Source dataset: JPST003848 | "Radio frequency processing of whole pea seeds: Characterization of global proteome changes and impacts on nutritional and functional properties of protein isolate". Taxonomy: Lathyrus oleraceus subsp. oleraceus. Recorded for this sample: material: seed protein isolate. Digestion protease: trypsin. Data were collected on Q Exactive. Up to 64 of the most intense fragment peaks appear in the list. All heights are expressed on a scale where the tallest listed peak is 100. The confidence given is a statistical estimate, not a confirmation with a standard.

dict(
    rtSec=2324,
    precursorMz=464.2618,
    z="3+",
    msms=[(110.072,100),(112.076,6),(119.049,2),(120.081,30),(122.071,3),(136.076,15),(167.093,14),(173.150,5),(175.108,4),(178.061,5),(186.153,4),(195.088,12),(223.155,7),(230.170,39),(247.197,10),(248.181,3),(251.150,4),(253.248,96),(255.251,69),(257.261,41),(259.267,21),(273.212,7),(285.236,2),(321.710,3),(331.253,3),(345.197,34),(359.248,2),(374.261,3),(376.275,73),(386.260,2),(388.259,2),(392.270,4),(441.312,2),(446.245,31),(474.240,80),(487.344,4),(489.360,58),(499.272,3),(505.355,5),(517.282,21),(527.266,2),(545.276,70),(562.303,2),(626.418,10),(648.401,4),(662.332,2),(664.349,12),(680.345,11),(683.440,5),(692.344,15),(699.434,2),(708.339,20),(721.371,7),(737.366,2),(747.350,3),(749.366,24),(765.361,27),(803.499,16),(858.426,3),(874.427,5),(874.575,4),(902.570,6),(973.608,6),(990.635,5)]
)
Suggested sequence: [TMT6plex]-DESFGHLK[TMT6plex] (0.99)
Modifications: a TMT 6/10/11-plex tag on the N-terminus and a TMT 6/10/11-plex tag on K8
Elemental formula: C57[13C]8H101N13[15N]2O18
Precursor mass error: -1.6 ppm
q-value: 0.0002
Neutral mass: 1389.764 Da
Stretches of unproven order: S3-F4
Assigned peaks: Imm-H at 110.07; b2 at 474.24; y1 at 376.28; y2 at 489.36; tag ion at 230.17; b1 at 345.20; a2 at 446.25; Imm-F at 120.08; b5 at 765.36; b4 at 708.34; int GH-CO at 167.09; int GH at 195.09; a4 at 680.35; y3 at 626.42; int HL-CO at 223.16; y4 at 683.44; int HL at 251.15; b5-H2O at 747.35; y1-NH3 at 359.25; a5 at 737.37